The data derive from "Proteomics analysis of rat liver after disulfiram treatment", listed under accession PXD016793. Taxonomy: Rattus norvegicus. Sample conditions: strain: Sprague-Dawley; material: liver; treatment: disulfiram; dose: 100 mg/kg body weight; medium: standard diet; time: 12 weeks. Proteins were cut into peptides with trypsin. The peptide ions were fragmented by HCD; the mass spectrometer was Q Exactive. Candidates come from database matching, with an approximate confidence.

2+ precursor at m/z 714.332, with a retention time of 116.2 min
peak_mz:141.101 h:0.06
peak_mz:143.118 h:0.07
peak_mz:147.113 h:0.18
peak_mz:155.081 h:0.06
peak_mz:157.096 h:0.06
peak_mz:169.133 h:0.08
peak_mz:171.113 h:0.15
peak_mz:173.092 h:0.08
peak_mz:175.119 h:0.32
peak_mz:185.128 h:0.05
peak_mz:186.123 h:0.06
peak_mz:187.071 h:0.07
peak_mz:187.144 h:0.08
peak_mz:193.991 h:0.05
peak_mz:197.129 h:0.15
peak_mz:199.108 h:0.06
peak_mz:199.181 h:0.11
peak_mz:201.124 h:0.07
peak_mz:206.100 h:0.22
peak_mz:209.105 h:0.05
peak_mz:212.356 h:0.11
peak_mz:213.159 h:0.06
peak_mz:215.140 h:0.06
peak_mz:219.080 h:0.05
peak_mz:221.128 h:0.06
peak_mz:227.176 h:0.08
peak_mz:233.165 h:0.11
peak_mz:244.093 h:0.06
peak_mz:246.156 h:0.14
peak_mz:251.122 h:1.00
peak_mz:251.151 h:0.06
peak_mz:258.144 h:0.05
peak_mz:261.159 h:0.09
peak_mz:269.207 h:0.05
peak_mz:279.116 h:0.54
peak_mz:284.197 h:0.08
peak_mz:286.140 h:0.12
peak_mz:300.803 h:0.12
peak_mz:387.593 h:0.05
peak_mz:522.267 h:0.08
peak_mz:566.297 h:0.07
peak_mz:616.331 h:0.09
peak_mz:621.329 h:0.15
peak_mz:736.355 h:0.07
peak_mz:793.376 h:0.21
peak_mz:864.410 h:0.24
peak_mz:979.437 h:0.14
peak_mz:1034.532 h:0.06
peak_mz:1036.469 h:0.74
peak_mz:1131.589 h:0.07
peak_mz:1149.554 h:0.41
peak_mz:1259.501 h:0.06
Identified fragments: y1 175.12; y2 246.16; y4 522.27; y5 621.33; y6 736.36; y7 793.38; y8 864.41; y9 979.44; y10 1036.47; y11 1149.55; b2 279.12; a2 251.12; internal LG-CO 143.12; internal LG 171.11; internal DA 187.07; internal FL-CO 233.17; internal GDA 244.09; internal FL 261.16; internal LGD 286.14
Assignment: MFLGDAGDVFEAR (firm)
Theoretical neutral mass: 1426.6551 Da; Matched intensity: 65%; Bond coverage: 10 of 12; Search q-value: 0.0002; Measured neutral mass: 1426.649 Da